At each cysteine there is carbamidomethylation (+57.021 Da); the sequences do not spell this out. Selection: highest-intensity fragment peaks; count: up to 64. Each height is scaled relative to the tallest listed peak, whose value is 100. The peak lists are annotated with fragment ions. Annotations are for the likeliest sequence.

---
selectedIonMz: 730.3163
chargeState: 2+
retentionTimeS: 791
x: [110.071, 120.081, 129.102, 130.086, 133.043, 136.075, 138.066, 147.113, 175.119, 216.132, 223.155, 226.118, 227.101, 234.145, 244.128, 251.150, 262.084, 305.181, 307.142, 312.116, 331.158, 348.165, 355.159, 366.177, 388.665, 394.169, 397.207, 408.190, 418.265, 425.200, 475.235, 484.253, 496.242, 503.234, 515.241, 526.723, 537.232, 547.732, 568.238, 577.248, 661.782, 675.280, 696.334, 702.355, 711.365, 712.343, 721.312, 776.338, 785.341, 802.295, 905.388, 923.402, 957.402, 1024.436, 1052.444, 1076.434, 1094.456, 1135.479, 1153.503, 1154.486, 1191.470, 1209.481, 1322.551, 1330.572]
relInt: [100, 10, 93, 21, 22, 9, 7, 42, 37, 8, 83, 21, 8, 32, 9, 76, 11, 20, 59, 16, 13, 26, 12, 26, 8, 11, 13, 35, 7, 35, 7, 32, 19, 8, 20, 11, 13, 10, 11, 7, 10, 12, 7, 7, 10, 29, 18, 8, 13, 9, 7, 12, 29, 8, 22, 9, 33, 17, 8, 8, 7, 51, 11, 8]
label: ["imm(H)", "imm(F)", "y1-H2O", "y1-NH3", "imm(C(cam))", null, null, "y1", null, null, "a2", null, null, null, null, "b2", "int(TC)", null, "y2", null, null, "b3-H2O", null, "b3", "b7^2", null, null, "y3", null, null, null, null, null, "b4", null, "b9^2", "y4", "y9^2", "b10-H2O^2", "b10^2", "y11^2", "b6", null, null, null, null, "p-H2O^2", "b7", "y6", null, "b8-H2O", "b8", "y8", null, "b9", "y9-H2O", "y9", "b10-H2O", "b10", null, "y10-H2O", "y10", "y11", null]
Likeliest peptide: HLDHGDTFETCK (99%)
Mods: only the fixed ones; Theoretical neutral mass: 1458.6198 Da; Explained intensity: 69%; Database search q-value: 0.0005; Neutral mass: 1458.618 Da; Specificity: one end was not made by the enzyme

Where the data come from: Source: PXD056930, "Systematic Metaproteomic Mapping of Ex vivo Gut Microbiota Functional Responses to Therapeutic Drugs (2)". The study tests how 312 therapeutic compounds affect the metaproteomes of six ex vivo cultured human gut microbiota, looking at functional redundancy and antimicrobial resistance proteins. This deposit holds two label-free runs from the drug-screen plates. The sample: organism: human gut metagenome; material: feces (ex vivo cultured gut microbiota). Digestion: trypsin. MS/MS on Orbitrap Exploris 480, fragmentation by HCD.